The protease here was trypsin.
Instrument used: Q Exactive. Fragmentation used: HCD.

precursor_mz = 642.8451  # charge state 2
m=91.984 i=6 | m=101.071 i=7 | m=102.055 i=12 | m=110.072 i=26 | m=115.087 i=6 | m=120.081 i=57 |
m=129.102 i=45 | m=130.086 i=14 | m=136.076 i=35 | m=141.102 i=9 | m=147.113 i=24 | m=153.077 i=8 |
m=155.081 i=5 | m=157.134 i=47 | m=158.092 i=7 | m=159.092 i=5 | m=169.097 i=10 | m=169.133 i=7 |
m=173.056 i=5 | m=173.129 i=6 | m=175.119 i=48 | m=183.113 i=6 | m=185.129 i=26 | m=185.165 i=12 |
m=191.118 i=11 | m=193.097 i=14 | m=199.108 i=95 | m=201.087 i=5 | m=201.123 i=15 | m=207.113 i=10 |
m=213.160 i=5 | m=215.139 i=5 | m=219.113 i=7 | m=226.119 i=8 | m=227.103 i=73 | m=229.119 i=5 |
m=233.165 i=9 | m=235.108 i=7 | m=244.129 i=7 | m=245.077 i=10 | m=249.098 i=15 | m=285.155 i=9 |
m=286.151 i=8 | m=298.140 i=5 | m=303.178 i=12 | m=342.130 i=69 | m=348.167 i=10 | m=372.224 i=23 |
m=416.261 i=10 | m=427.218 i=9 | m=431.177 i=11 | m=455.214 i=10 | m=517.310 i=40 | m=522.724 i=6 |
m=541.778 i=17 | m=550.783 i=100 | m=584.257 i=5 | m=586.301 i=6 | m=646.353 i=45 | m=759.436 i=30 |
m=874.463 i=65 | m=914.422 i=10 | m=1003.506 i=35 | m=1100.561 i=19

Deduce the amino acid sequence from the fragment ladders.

The precursor m/z of 642.8451 at charge 2+ translates to a neutral mass of 1283.676 Da.

y series, C-terminal end first, starting from the mass of water plus a proton (19.018):
y1 175.119: +156.101 = R
y2 303.178: +128.059 = Q
y3 416.261: +113.083 = L/I
y4 517.310: +101.049 = T
y5 646.353: +129.043 = E
y6 759.436: +113.083 = L/I
y7 874.463: +115.027 = D
y8 1003.506: +129.043 = E
y9 1100.561: +97.055 = P
MH+ exceeds the last y ion by 184.12, corresponding to a gap (could be A + L/I, in either order)

So far the sequence reads [184.12 Da]PEDLETLQR, with masses in place of the unread parts. Each L may be isoleucine.

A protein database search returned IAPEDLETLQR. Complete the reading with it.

- IA: calculated 184.121, observed 184.12
Peptide mass: 1283.672 Da (calculated).

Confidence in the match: firm
Identified fragments: 175.119 y1, 303.178 y2, 416.261 y3, 517.310 y4, 646.353 y5, 759.436 y6, 874.463 y7, 1003.506 y8, 1100.561 y9, 550.783 y9++, 586.301 y10++, 185.129 b2, 158.092 y1-NH3, 286.151 y2-NH3, 541.778 y9-H2O++, 157.134 a2, 298.140 APE internal, 342.130 PED internal, 455.214 PEDL internal, 584.257 PEDLE internal, 101.071 immonium Q, 102.055 immonium E